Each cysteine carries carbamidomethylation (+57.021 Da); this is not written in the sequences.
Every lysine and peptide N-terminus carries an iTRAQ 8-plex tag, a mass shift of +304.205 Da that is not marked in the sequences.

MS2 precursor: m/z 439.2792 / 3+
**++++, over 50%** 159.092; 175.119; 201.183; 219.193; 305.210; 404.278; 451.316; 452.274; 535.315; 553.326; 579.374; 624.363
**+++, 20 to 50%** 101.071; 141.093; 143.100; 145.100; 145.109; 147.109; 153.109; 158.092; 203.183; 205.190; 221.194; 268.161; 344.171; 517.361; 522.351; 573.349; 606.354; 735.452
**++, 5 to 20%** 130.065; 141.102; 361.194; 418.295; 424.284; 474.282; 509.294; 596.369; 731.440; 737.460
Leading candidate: FTAIGAK 99%
Mods: only the fixed ones | Error: +2.8 ppm | Share of listed intensity explained: 37% | Bonds covered: 6 of 6 | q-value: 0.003 | Organism: Microcystis aeruginosa | Precursor neutral mass: 1314.816 Da
Ion assignments: y1 451.316, b3 624.363, b2-H2O 535.315, y3 579.374, b1 452.274, b2 553.326, intact tag 305.210, b3-H2O 606.354, y2 522.351, a3 596.369, a1 424.284

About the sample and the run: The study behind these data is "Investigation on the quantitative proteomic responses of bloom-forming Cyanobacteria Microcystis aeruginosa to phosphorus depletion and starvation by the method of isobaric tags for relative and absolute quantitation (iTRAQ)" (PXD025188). The material is from Microcystis aeruginosa. The study asks how phosphorus limitation changes the proteome of the bloom-forming cyanobacterium Microcystis aeruginosa FACHB-905 and its microcystin production. Cultures were grown for 7 days at 5.4, 0.054 or 0 mg/L phosphorus, and biological replicates were combined in one 8-plex iTRAQ experiment. The runs are the 15 SCX fractions of that single labelled mixture. Sample details: strain: FACHB-905; material: cells; medium: BG-11 with varied phosphorus; time: 7 days; mixed conditions: phosphorus 5.4 mg/L (2 replicates), 0.054 mg/L (3 replicates), 0 mg/L (3 replicates); fraction: SCX fraction 8. Cleavage enzyme: trypsin. For these measurements the instrument was Q Exactive HF and fragmentation was done by HCD.